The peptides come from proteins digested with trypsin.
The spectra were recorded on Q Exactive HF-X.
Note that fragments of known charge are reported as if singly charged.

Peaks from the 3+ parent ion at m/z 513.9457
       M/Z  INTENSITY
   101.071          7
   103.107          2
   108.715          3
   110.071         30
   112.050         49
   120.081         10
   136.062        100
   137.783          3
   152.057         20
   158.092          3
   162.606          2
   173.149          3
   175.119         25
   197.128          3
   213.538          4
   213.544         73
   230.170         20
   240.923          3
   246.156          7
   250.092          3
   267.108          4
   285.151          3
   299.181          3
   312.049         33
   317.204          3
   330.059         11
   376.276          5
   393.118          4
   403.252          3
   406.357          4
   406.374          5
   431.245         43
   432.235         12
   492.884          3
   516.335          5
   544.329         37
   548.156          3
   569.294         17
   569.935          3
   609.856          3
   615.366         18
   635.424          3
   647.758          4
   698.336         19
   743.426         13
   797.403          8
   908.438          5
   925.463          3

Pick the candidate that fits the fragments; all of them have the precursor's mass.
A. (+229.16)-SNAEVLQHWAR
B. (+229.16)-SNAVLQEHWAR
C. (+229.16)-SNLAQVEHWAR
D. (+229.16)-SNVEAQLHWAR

Answer: C
The matched b and y ions number 7 for A, 8 for B, 13 for C and 7 for D.

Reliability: 99%
Annotated peaks: 175.119 = y1, 246.156 = y2, 432.235 = y3, 569.294 = y4, 285.151 = y4++, 698.336 = y5, 797.403 = y6, 925.463 = y7, 317.204 = b1, 431.245 = b2, 544.329 = b3, 615.366 = b4, 743.426 = b5, 158.092 = y1-NH3, 908.438 = y7-NH3, 403.252 = a2, 516.335 = a3, 101.071 = imm. Q, 110.071 = imm. H, 230.170 = intact tag